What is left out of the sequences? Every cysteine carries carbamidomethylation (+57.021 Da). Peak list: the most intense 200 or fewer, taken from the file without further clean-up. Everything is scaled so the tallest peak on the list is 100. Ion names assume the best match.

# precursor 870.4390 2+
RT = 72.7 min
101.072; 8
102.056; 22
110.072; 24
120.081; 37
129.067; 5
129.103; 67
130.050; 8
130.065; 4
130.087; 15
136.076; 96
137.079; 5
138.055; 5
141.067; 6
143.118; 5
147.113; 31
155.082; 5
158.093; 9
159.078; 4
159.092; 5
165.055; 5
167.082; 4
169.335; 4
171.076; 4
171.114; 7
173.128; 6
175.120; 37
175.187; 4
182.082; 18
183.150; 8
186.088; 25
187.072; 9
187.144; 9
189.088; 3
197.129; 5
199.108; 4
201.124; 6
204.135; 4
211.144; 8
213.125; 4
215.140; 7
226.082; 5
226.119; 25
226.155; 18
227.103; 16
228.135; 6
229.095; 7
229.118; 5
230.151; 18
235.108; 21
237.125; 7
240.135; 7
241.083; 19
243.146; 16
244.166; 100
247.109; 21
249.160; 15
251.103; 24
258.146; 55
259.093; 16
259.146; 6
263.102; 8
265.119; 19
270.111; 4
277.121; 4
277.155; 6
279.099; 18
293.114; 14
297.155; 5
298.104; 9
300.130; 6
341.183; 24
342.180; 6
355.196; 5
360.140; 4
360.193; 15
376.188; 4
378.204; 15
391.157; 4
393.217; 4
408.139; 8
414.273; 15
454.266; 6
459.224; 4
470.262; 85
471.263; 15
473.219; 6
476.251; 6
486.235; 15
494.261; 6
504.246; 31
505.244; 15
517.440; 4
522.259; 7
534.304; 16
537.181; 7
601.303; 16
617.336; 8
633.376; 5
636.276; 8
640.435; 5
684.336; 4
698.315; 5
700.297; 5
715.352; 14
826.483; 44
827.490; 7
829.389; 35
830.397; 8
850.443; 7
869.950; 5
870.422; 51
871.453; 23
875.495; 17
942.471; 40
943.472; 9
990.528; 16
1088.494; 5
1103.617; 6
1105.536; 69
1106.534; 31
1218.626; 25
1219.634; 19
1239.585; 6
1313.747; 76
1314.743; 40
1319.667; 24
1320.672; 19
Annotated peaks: 147.113: y(1); 244.166: y(2); 470.262: y(4); 601.303: y(5); 715.352: y(6); 829.389: y(7); 942.471: y(8); 1105.536: y(9); 1218.626: y(10); 1319.667: y(11); 258.146: b(3); 522.259: b(5); 129.103: y(1)-H2O; 130.087: y(1)-NH3; 226.155: y(2)-H2O; 355.196: y(3)-H2O; 698.315: y(6)-NH3; 240.135: b(3)-H2O; 504.246: b(5)-H2O; 617.336: b(6)-H2O; 230.151: a(3); 494.261: a(5); 143.118: internal-GI-CO; 171.114: internal-GI; 187.144: internal-TI-CO; 197.129: internal-TI-H2O; 199.108: internal-PE-CO; 215.140: internal-TI; 227.103: internal-PE; 228.135: internal-IN; 229.095: internal-NN; 237.125: internal-YT-CO; 247.109: internal-YT-H2O; 249.160: internal-IY-CO; 265.119: internal-YT; 277.155: internal-IY; 342.180: internal-INN; 360.193: internal-IYT-H2O; 378.204: internal-IYT; 473.219: internal-INNM; 505.244: internal-YINN; 102.056: immonium E; 136.076: immonium Y; 137.079: immonium Y isotope; 259.146: b(3) isotope; 471.263: y(4) isotope; 830.397: y(7) isotope; 943.472: y(8) isotope; 1106.534: y(9) isotope; 1219.634: y(10) isotope; 1320.672: y(11) isotope
First choice: SGIYTIYINNMPEPK, very strong, 99%
Formula: C79H122N18O24S; Theoretical neutral mass: 1738.8600 Da; Error: +2.0 ppm; Share of listed intensity explained: 55%; Backbone bonds with an ion: 11 of 14; Source protein: Angiopoietin-1 (ANGPT1, Q15389); Position in protein: 297-311; Neutral mass: 1738.863 Da; Order not fixed by the main ion series: S1-I3, P12-E13

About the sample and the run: Material from Homo sapiens was analysed. Conditions of this sample: material: kidney tissue; method: LC-MS/MS, Q Exactive HF. Proteolysis was carried out with trypsin. Fragmented using HCD.